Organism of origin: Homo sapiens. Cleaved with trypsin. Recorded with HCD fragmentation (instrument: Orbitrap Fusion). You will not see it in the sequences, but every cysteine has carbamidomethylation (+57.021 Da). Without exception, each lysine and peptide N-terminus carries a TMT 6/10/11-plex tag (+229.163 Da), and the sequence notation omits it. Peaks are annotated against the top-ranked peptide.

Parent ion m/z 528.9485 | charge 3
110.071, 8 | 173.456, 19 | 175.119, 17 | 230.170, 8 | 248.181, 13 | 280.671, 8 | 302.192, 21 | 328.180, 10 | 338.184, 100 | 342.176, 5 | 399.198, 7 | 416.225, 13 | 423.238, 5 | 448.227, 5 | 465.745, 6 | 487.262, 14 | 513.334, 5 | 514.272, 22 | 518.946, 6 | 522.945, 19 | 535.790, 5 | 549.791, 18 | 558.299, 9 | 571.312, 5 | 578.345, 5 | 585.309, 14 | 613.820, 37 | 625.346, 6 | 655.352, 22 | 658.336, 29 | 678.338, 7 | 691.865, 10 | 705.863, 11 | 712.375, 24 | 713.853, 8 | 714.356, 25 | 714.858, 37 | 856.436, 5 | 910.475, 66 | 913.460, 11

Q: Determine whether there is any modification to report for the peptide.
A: Modifications to report: none.

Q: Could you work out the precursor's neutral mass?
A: Take the m/z, subtract 1.00728, multiply what remains by 3, and you get 1583.824 Da.

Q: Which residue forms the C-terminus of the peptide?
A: Arginine (R).

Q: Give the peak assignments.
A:
175.119	y1 +R
416.225	y4 +GPS
487.262	y5 +A
558.299	y6 +A
655.352	y7 +P
328.180	y7++
712.375	y8 +G
910.475	y10 +PT
280.671	b3++ +SSR
338.184	b4++ +D
465.745	b7++ +PTG
514.272	b8++ +P
549.791	b9++ +A
585.309	b10++ +A
613.820	b11++ +G
705.863	b13++ +PS
342.176	y3-NH3
399.198	y4-NH3
658.336	b4-NH3
856.436	b6-NH3
913.460	b7-NH3
522.945	precursor-H2O+++
230.170	cleaved tag

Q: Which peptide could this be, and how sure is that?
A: SSRDPTGPAAGPSR (prob. 0.99)

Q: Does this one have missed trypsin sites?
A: 1, on the C-terminal side of R3.

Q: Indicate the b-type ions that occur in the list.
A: b3, b4, b7, b8, b9, b10, b11 and b13.

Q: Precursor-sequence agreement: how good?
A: The theoretical m/z is 528.9479, which gives an error of +1.1 ppm.

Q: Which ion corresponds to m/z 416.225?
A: m/z 416.225: y4, the last 4 residues (GPSR), charge 1+.